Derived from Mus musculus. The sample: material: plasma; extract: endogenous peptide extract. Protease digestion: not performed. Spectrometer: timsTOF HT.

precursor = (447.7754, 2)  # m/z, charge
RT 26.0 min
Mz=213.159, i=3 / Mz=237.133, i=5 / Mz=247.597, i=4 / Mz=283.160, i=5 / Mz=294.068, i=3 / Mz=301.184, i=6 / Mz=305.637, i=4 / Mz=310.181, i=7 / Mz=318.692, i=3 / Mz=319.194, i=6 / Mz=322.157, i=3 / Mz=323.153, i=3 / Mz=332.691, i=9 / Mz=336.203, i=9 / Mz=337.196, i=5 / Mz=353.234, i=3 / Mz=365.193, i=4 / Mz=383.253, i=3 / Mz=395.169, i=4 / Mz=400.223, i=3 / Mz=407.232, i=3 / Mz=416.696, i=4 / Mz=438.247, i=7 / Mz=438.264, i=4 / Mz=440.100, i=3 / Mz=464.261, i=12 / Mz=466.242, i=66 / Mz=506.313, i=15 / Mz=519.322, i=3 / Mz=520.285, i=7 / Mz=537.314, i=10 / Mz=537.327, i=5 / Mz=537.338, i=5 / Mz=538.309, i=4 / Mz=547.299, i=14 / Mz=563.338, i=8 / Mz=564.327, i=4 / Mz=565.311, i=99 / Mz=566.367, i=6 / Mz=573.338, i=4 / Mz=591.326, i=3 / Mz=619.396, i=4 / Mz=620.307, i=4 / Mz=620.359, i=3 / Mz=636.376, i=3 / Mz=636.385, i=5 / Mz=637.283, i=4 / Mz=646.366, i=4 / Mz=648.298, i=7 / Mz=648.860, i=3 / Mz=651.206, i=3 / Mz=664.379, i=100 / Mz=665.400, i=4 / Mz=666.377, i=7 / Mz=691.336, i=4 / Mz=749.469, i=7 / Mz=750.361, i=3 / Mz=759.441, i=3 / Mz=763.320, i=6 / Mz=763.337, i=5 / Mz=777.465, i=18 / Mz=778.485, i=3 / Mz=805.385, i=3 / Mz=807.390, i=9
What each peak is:
  213.159 y2-H2O
  283.160 b6²⁺
  332.691 b7²⁺
  336.203 VHV internal
  365.193 GAVH internal
  438.247 a5
  466.242 b5
  537.314 a6
  547.299 b6-H2O
  565.311 b6
  566.367 y5
  636.385 a7
  646.366 b7-H2O
  664.379 b7
  749.469 a8
  777.465 b8
Likeliest peptide: TGAVHVVIV
P(correct): 0.98
Modified residues: none; Elemental formula: C41H71N11O11; Calculated mass: 893.5335 Da; Mass error: +3.1 ppm; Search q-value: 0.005; Protein: Ferroptosis suppressor protein 1 (Aifm2, Q8BUE4); Protein's organism: Mus musculus; Measured neutral mass: 893.536 Da